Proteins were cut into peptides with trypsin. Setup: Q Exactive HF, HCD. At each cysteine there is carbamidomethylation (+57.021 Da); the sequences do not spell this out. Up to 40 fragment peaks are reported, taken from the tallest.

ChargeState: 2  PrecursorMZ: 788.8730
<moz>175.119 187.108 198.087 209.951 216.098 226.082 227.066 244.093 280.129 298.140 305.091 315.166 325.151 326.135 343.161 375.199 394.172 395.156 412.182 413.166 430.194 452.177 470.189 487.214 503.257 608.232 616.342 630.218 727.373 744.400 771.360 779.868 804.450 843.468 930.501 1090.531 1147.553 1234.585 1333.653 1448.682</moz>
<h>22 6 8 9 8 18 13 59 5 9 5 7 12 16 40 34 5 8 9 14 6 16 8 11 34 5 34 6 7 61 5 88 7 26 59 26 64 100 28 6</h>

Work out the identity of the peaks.
175.119  y1
375.199  y3
503.257  y4
616.342  y5
744.400  y6
843.468  y7
930.501  y8
1090.531  y9
1147.553  y10
1234.585  y11
1333.653  y12
1448.682  y13
244.093  b2
343.161  b3
430.194  b4
487.214  b5
727.373  y6-NH3
226.082  b2-H2O
227.066  b2-NH3
325.151  b3-H2O
326.135  b3-NH3
412.182  b4-H2O
413.166  b4-NH3
470.189  b5-NH3
630.218  b6-NH3
216.098  a2
315.166  a3
779.868  precursor-H2O++
187.108  internal VS
305.091  internal SGC

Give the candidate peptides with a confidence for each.
QDVSGCSVQLQAER (0.99)

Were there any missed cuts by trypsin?
No missed cleavages.

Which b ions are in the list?
b2, b3, b4 and b5.

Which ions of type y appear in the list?
y1, y3, y4, y5, y6, y7, y8, y9, y10, y11, y12 and y13.